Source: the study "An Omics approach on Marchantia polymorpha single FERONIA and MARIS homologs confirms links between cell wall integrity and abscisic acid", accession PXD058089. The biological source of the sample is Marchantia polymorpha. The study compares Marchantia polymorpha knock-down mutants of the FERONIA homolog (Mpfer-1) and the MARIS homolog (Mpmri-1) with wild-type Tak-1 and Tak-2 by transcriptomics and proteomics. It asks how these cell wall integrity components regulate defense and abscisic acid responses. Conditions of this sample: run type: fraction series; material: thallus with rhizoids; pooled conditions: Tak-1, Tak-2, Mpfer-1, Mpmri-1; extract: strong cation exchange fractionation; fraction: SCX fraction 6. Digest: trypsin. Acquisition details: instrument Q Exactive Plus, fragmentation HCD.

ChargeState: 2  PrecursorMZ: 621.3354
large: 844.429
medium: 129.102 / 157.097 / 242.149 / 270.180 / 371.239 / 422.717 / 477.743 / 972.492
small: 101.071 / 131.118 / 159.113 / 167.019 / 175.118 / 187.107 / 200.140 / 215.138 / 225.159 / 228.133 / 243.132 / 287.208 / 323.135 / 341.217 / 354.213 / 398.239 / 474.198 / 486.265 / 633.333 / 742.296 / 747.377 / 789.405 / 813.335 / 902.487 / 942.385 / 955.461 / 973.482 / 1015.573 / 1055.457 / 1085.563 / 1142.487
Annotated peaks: 175.118 -> y1, 371.239 -> y3, 486.265 -> y4, 633.333 -> y5, 747.377 -> y6, 844.429 -> y7, 422.717 -> y7++, 972.492 -> y8, 1085.563 -> y9, 157.097 -> b2, 270.180 -> b3, 398.239 -> b4, 354.213 -> y3-NH3, 955.461 -> y8-NH3, 477.743 -> y8-H2O++, 129.102 -> a2, 242.149 -> internal IQ, 474.198 -> internal PNFD, 101.071 -> imm. Q
Match: GVIQPNFDPVR
Match confidence: 0.99
Calculated mass: 1240.6564 Da
Matched intensity: 74%
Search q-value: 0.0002
Another precursor seems to contribute: NLLLTAGGDQLK [z=2] - 228.133 -> b2, 341.217 -> b3, 789.405 -> y8, 902.487 -> y9, 1015.573 -> y10